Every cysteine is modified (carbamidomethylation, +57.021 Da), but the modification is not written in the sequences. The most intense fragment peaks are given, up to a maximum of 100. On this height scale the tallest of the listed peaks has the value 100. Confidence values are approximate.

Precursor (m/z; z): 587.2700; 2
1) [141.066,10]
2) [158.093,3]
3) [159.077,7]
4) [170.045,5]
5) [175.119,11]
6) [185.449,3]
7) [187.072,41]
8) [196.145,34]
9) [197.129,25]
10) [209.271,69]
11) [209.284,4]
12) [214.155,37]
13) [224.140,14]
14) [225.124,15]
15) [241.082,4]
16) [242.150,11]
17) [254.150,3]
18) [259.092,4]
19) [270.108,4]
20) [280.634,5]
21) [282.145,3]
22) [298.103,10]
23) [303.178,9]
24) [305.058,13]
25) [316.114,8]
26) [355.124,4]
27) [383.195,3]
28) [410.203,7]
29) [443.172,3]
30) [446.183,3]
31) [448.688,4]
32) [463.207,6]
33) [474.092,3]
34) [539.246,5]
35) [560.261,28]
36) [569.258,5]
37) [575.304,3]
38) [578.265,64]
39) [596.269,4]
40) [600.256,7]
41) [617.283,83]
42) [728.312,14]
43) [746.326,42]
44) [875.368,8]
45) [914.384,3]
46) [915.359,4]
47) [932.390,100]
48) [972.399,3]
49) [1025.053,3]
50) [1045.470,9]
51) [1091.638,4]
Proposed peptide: QLGEEGPCQR
Match probability: 0.99
Modifications: only the fixed ones; Error: +0.9 ppm; Bond coverage: 9 of 9; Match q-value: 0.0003; Source protein: Triggering receptor expressed on myeloid cells 2 (Trem2, Q99NH8); Observed mass: 1172.525 Da; Order not fixed by the main ion series: none
Assigned peaks: y1-NH3 (158.093); GE-CO internal (159.077); y1 (175.119); GE internal (187.072); a2 (214.155); b2-H2O (224.140); b2-NH3 (225.124); EE-H2O internal (241.082); b2 (242.150); EE internal (259.092); b3-NH3 (282.145); GEE-H2O internal (298.103); y2 (303.178); GEE internal (316.114); b4-H2O (410.203); GPCQ internal (443.172); y3-NH3 (446.183); y3 (463.207); b5-H2O (539.246); y4 (560.261); p-H2O++ (578.265); b6-H2O (596.269); y5-NH3 (600.256); y5 (617.283); y6-H2O (728.312); y6 (746.326); y7 (875.368); y8-H2O (914.384); y8-NH3 (915.359); y8 (932.390); y9 (1045.470)

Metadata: The material is from Mus musculus. Digestion protease: trypsin. Instrument: Q Exactive HF (fragmentation by HCD).